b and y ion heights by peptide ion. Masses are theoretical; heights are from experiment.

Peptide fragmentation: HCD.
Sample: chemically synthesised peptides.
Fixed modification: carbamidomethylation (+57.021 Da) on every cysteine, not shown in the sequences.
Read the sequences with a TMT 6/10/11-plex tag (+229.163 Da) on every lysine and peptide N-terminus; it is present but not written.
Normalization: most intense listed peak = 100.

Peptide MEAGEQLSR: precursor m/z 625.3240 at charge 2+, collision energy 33
175.119	70	y1
262.151	11	y2
361.211	39	b1
375.235	7	y3
490.253	57	b2
503.294	56	y4
561.290	37	b3
618.312	35	b4
632.336	2	y5
689.358	21	y6
747.354	94	b5
760.395	64	y7
875.413	100	b6
889.437	55	y8
988.497	40	b7
1075.529	35	b8

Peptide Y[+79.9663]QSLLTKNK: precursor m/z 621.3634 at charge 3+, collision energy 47
376.276	100	y1
424.292	12	y3++
473.200	94	b1
474.816	20	y4++
490.319	83	y2
531.358	13	y5++
587.900	9	y6++
601.258	42	b2
631.416	7	y7++
688.290	40	b3
695.445	5	y8++
743.907	5	b8++
801.375	33	b4
847.577	10	y3
914.459	24	b5
948.624	12	y4
1061.708	8	y5

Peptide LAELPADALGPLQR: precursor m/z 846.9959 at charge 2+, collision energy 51
175.119	49	y1
303.178	8	y2
343.254	100	b1
414.291	72	b2
416.262	2	y3
513.314	7	y4
543.334	86	b3
570.336	7	y5
656.418	29	b4
683.420	2	y6
753.471	1	b5
754.457	17	y7
824.508	1	b6
939.535	8	b7
940.521	2	y9
1010.572	2	b8
1037.574	2	y10

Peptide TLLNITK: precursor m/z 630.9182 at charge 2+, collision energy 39
331.218	92	b1
376.276	63	y1
444.302	100	b2
477.323	92	y2
557.386	74	b3
590.407	37	y3
671.429	88	b4
704.450	81	y4
784.513	43	b5
817.534	55	y5
885.561	18	b6
930.619	38	y6

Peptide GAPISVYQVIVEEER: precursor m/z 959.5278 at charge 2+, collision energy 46
175.119	57	y1
287.192	100	b1
304.162	36	y2
358.229	78	b2
433.204	16	y3
455.282	14	b3
562.247	5	y4
568.366	24	b4
655.398	50	b5
661.315	6	y5
754.466	37	b6
774.399	5	y6
873.468	4	y7
917.529	14	b7
1001.526	3	y8
1045.588	9	b8
1144.656	2	b9
1164.589	4	y9
1263.658	1	y10
1350.690	2	y11
1560.827	2	y13

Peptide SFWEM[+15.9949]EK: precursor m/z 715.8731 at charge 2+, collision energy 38
317.202	100	b1
376.276	80	y1
464.271	86	b2
505.318	45	y2
650.350	50	b3
652.354	8	y3
779.393	77	b4
781.396	9	y4
926.428	4	b5
967.476	5	y5
1055.471	3	b6
1114.544	3	y6

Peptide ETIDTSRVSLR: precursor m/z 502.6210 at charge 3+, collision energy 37
175.119	48	y1
288.203	4	y2
315.706	2	y5++
359.213	19	b1
375.235	18	y3
409.746	100	y7++
460.260	41	b2
467.259	2	y8++
474.303	26	y4
516.780	10	b7++
523.801	3	y9++
566.314	3	b8++
573.345	18	b3
574.325	17	y10++
609.830	18	b9++
666.372	16	b10++
688.371	84	b4
789.419	6	b5
876.451	3	b6
933.511	1	y8
1131.621	3	b8
1147.643	2	y10

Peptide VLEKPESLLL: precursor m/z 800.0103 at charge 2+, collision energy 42
132.102	1	y1
245.186	9	y2
329.239	100	b1
442.323	41	b2
513.342	3	b5++
571.365	55	b3
577.863	56	b6++
621.379	66	b7++
671.397	5	y6
677.921	21	b8++
734.463	7	b9++
928.623	5	b4
1028.655	4	y7
1154.719	2	b6
1157.698	2	y8
1241.751	2	b7
1270.782	3	y9

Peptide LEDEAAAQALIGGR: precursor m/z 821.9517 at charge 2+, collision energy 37
175.119	33	y1
232.140	5	y2
289.162	24	y3
343.254	52	b1
402.246	14	y4
472.297	38	b2
515.330	19	y5
586.367	14	y6
587.324	100	b3
714.426	10	y7
716.366	43	b4
785.463	19	y8
787.404	52	b5
856.500	24	y9
858.441	67	b6
927.537	43	y10
929.478	48	b7
1056.580	86	y11
1128.573	38	b9
1171.607	33	y12
1241.657	14	b10
1300.649	48	y13
1354.742	5	b11

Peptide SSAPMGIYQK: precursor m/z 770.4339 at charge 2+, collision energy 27
317.202	28	b1
376.276	33	y1
404.234	31	b2
475.271	100	b3
504.334	23	y2
533.302	8	y7++
568.820	1	y8++
572.324	3	b4
667.398	33	y3
703.365	13	b5
760.386	14	b6
780.482	5	y4
837.503	14	y5
873.470	15	b7
968.544	5	y6
1036.533	6	b8
1065.596	41	y7
1136.634	6	y8
1164.592	5	b9
1223.666	8	y9

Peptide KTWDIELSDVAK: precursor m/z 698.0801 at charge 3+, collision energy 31
376.276	21	y1
437.781	5	b3++
447.313	37	y2
495.295	100	b4++
546.381	26	y3
551.837	21	b5++
616.358	79	b6++
661.408	21	y4
672.900	42	b7++
716.416	21	b8++
748.440	47	y5
773.930	63	b9++
823.464	21	b10++
858.982	11	b11++
861.524	21	y6
989.582	5	b4
990.567	16	y7
1103.651	21	y8
1231.709	5	b6